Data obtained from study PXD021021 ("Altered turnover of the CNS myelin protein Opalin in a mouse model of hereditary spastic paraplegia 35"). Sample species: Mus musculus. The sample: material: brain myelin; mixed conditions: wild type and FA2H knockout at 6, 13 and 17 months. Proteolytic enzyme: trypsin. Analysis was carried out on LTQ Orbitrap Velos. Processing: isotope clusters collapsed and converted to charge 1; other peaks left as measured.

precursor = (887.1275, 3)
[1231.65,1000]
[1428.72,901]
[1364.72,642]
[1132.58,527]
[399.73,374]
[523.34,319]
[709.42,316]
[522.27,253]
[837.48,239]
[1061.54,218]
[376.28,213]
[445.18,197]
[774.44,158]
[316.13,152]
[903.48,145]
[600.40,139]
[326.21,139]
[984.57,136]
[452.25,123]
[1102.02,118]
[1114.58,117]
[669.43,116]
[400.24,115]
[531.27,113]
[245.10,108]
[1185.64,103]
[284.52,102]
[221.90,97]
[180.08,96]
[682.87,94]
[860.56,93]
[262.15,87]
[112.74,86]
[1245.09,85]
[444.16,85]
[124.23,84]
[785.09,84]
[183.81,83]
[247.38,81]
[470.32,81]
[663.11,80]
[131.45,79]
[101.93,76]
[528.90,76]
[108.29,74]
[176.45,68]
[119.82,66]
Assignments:
  376.28 y1 +K[+229.1629]
  523.34 y2 +F
  709.42 y3 +W
  837.48 y4 +Q
  1428.72 y9
  600.40 b4
  774.44 b5 +C[+71.0371]
  903.48 b6 +E
  1061.54 b8 +AS
  1132.58 b9 +A
  1231.65 b10 +V
  1364.72 y9-CH4SO
  1114.58 b9-H2O
  245.10 internal PM[+15.9949]
  316.13 internal PM[+15.9949]A
  445.18 internal PM[+15.9949]AE
Proposed peptide: [+229.1629]-GILSC[+71.0371]EASAVPM[+15.9949]AEFQWFK[+229.1629]
Probability: 99%
Modified residues: a TMT 6/10/11-plex tag on the N-terminus, propionamide on C5, oxidation on M12 and a TMT 6/10/11-plex tag on K19
Calculated monoisotopic mass: 2658.3592 Da
Precursor mass error: +0.6 ppm
Cleavages seen: 10 of 18
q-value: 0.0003
Protein: Opioid binding protein/cell adhesion molecule-like (Opcml, G5E8G3)
Protein's organism: Mus musculus
Precursor neutral mass: 2658.361 Da
Order not fixed by the main ion series: G1-S4, A7-S8, P11-F15